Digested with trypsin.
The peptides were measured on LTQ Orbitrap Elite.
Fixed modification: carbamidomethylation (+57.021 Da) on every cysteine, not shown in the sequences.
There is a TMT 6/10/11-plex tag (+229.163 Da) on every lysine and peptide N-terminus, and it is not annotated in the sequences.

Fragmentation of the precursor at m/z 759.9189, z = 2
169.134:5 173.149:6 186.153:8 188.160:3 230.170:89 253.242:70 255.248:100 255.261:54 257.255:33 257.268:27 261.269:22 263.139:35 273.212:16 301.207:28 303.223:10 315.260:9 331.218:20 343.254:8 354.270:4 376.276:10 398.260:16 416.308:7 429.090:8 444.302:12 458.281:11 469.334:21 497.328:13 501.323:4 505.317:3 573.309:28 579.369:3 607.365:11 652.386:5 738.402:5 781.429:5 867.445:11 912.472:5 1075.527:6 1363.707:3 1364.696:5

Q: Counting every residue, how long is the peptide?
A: The peptide is 8 residues long.

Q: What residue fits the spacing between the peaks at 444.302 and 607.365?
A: The interval measures 163.063 and matches tyrosine (Y), residue mass 163.063.

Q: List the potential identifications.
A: TIYMEFEK, probability 0.99

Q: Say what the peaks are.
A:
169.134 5 ?
173.149 6 ?
186.153 8 ?
188.160 3 ?
230.170 89 cleaved tag
253.242 70 ?
255.248 100 ?
255.261 54 ?
257.255 33 ?
257.268 27 ?
261.269 22 ?
263.139 35 ?
273.212 16 ?
301.207 28 ?
303.223 10 a1
315.260 9 ?
331.218 20 b1
343.254 8 ?
354.270 4 ?
376.276 10 y1
398.260 16 ?
416.308 7 a2
429.090 8 ?
444.302 12 b2
458.281 11 ?
469.334 21 ?
497.328 13 ?
501.323 4 ?
505.317 3 y2
573.309 28 ?
579.369 3 a3
607.365 11 b3
652.386 5 y3
738.402 5 b4
781.429 5 y4
867.445 11 b5
912.472 5 y5
1075.527 6 y6
1363.707 3 ?
1364.696 5 ?

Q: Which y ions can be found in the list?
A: y1, y2, y3, y4, y5 and y6.

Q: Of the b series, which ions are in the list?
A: b1, b2, b3, b4 and b5.

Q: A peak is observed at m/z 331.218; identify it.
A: m/z 331.218 represents b1, namely the first residue (T), charge 1+.